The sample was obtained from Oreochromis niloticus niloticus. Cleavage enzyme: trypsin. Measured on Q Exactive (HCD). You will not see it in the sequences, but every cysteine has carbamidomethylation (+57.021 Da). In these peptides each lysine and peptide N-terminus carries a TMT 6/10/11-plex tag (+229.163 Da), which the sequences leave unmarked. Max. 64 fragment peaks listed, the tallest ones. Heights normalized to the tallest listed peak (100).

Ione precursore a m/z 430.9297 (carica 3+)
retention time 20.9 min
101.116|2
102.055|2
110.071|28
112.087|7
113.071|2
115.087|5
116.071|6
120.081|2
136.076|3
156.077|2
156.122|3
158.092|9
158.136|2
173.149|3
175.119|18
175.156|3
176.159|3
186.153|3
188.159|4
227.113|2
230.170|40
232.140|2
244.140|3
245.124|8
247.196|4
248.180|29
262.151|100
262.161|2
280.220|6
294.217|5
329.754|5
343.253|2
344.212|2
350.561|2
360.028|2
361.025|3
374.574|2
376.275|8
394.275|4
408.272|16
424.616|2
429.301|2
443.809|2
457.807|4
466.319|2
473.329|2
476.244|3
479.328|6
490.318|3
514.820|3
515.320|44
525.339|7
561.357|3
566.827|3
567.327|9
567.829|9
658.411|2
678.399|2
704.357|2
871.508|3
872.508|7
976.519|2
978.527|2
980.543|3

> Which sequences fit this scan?
KVEVDSR - 0.99

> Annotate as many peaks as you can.
175.12 is y1 | 262.15 is y2 | 476.24 is y4 | 704.36 is y6 | 294.22 is b1++ | 408.27 is b3++ | 457.81 is b4++ | 515.32 is b5++ | 158.09 is y1-NH3 | 244.14 is y2-H2O | 245.12 is y2-NH3 | 102.06 is imm(E) | 112.09 is imm(R-NH3) | 230.17 is whole tag

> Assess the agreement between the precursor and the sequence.
By calculation the m/z is 430.9309, which means an error of -2.8 ppm.

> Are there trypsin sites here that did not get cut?
1, C-terminal to K1.

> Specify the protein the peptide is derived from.
trypsin (A0A669E140), residues 82 to 88 (shared; other genes: 2).